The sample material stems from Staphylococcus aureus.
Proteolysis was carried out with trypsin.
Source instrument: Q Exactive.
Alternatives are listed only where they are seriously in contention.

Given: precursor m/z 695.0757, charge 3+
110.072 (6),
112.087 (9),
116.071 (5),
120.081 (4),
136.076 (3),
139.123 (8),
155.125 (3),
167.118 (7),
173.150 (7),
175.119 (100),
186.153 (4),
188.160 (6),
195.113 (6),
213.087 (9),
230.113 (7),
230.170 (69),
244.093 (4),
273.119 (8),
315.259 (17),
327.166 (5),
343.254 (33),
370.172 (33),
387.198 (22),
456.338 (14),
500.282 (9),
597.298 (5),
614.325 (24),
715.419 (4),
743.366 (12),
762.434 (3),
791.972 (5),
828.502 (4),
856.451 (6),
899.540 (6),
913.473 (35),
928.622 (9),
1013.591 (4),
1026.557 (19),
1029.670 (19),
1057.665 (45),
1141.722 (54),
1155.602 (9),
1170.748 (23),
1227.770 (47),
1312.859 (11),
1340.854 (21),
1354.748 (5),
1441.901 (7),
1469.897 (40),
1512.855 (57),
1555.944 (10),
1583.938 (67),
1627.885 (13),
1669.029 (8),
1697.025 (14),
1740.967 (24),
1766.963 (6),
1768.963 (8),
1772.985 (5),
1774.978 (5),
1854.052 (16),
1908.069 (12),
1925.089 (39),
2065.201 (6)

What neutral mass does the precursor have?
Computed: 2082.205 Da. Method: (m/z − 1.00728) × 3.

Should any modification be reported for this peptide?
Yep: a TMT 6/10/11-plex tag on the N-terminus and a TMT 6/10/11-plex tag on K4.

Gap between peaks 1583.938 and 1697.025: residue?
A gap of 113.087 fits leucine or isoleucine (L/I), residue mass 113.084.

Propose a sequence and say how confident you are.
[TMT6plex]-LIDK[TMT6plex]EIGIENLPDR, 0.99

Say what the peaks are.
imm(R-NH3): 112.087
y1: 175.119
PD internal: 213.087
whole tag: 230.170
EN internal: 244.093
y2-NH3: 273.119
a1: 315.259
b1: 343.254
y3-NH3: 370.172
y3: 387.198
b2: 456.338
y4: 500.282
y5-NH3: 597.298
y5: 614.325
IDK[TMT6plex]E internal: 715.419
y6: 743.366
y7: 856.451
y8: 913.473
b4: 928.622
y9: 1026.557
a5: 1029.670
b5: 1057.665
y10: 1155.602
b6: 1170.748
b7: 1227.770
a8: 1312.859
b8: 1340.854
a9: 1441.901
b9: 1469.897
y11: 1512.855
a10: 1555.944
b10: 1583.938
y12: 1627.885
a11: 1669.029
b11: 1697.025
y13: 1740.967

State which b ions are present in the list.
b1, b2, b4, b5, b6, b7, b8, b9, b10 and b11.